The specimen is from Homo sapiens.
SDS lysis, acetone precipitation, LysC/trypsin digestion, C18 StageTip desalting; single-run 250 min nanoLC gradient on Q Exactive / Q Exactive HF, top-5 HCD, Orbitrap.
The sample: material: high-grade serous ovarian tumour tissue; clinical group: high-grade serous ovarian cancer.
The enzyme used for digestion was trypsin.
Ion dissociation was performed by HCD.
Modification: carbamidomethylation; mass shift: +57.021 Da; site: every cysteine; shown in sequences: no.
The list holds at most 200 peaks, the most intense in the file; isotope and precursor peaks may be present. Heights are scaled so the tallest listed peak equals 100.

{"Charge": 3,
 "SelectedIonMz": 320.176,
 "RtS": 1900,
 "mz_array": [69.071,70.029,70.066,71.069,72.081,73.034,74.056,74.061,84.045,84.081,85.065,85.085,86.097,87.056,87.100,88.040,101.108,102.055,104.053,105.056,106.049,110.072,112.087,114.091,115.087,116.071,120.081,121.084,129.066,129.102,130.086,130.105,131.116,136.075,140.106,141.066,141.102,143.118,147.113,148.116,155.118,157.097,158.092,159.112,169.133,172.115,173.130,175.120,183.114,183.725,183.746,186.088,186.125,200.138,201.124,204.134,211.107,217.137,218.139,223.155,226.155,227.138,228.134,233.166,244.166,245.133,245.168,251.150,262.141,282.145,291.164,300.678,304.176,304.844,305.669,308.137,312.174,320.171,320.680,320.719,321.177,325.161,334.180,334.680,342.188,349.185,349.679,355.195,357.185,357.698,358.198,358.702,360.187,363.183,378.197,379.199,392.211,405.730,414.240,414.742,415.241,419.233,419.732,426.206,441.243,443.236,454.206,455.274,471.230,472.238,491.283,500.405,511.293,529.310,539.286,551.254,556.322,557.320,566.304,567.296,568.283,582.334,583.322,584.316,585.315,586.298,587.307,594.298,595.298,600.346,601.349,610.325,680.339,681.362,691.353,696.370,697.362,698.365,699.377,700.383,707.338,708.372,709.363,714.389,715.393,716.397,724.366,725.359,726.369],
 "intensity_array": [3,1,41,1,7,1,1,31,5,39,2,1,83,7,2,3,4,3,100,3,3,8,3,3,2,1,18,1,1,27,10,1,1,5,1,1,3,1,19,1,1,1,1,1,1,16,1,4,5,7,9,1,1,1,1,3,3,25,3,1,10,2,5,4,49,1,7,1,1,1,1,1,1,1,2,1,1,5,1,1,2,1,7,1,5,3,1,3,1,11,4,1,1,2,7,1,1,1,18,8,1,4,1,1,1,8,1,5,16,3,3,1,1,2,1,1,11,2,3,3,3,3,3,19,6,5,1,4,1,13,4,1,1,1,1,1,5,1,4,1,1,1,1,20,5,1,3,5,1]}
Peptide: MLNAREPK (almost certain, 99%)
Modifications: none; Chemical formula: C40H71N13O12S; Theoretical neutral mass: 957.5066 Da; Explained intensity: 70%
What each peak is: 147.113: y1 | 74.061: y1^2 | 244.166: y2 | 529.310: y4 | 600.346: y5 | 300.678: y5^2 | 714.389: y6 | 357.698: y6^2 | 414.240: y7^2 | 245.133: b2 | 129.102: y1-H2O | 130.086: y1-NH3 | 226.155: y2-H2O | 227.138: y2-NH3 | 355.195: y3-H2O | 582.334: y5-H2O | 583.322: y5-NH3 | 697.362: y6-NH3 | 349.185: y6-NH3^2 | 405.730: y7-NH3^2 | 217.137: a2 | 158.092: int. NA-CO | 186.088: int. NA | 200.138: int. LN-CO | 228.134: int. LN | 342.188: int. NAR | 357.185: int. ARE | 455.274: int. LNAR | 471.230: int. NARE | 70.066: imm P | 84.045: imm E-H2O | 84.081: imm K-NH3 | 86.097: imm L/I | 87.056: imm N | 101.108: imm K | 102.055: imm E | 104.053: imm M | 112.087: imm R-NH3 | 71.069: imm P isotope | 85.085: imm K-NH3 isotope | 87.100: imm L/I isotope | 105.056: imm M isotope | 130.105: y1-H2O isotope | 148.116: y1 isotope | 218.139: a2 isotope | 245.168: y2 isotope | 358.198: y6^2 isotope | 358.702: y6^2 2nd isotope | 414.742: y7^2 isotope | 415.241: y7^2 2nd isotope | 472.238: int. NARE isotope | 601.349: y5 isotope | 698.365: y6-NH3 isotope | 715.393: y6 isotope | 716.397: y6 2nd isotope